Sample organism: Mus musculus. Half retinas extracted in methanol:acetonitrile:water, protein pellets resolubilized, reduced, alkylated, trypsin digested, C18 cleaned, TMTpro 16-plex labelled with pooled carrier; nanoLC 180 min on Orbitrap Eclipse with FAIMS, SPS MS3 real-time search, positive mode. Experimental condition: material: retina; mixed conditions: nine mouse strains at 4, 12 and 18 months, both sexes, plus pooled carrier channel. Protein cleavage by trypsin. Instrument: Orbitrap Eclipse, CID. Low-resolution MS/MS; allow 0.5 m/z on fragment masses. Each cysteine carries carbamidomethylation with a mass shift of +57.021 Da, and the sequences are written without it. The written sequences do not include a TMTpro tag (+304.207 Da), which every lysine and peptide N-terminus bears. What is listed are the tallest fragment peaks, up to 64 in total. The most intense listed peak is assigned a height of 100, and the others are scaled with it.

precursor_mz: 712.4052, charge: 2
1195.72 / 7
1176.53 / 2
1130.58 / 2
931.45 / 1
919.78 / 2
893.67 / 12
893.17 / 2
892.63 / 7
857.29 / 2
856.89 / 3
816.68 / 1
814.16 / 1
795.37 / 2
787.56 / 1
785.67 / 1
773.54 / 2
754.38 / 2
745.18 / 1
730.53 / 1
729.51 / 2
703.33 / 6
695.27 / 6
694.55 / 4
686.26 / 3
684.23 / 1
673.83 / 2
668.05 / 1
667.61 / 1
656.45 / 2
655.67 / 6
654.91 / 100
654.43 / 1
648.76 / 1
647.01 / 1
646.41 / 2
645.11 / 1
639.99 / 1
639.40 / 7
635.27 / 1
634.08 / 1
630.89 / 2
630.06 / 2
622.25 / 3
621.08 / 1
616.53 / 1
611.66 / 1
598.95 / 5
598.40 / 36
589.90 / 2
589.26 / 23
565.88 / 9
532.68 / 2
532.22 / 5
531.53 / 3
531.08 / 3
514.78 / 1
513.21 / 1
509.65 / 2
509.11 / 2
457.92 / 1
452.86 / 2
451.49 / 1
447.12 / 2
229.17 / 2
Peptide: LLDAVDTYIP (prob. 65%)
Measured neutral mass: 1422.796 Da
Identified fragments: 893.67 -> y8, 1195.72 -> b8, 531.53 -> b2, 646.41 -> b3